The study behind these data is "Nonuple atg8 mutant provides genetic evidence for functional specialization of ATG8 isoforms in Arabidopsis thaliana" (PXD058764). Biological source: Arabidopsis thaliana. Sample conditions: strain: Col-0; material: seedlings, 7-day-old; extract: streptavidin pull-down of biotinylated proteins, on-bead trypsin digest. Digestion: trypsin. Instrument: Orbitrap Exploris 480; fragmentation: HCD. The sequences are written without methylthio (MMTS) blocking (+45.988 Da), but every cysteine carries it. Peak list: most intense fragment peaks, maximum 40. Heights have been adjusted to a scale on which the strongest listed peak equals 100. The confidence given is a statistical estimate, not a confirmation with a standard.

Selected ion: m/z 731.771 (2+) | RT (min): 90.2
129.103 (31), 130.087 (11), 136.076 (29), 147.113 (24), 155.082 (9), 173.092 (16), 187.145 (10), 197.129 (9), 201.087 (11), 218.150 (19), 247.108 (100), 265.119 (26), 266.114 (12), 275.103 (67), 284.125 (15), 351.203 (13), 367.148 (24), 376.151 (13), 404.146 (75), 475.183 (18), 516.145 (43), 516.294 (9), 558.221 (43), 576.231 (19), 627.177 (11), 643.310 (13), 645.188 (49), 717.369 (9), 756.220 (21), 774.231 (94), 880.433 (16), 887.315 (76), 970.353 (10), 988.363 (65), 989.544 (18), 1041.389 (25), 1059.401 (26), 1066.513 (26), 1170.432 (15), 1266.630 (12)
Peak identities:
y1: 147.113
y2: 218.150
y3: 367.148
y4: 516.145
y5: 645.188
y6: 774.231
y7: 887.315
y8: 988.363
y9: 1059.401
y10: 1170.432
b3: 404.146
b4: 475.183
b5: 576.231
y1-H2O: 129.103
y1-NH3: 130.087
y5-H2O: 627.177
y6-H2O: 756.220
y8-H2O: 970.353
y9-H2O: 1041.389
b2-H2O: 275.103
b5-H2O: 558.221
a2: 265.119
a3: 376.151
int. AT-H2O: 155.082
int. AT: 173.092
int. E(-h2o)AT-H2O: 266.114
int. E(-h2o)AT: 284.125
Imm-Y: 136.076
Top hit: EYE(-h2o)ATLEECCAK
Reliability: 65%
Also possible: E(-h2o)YEATLEECCAK - 20%
Localization is not certain.
Taxon: Bos taurus; Neutral mass: 1461.527 Da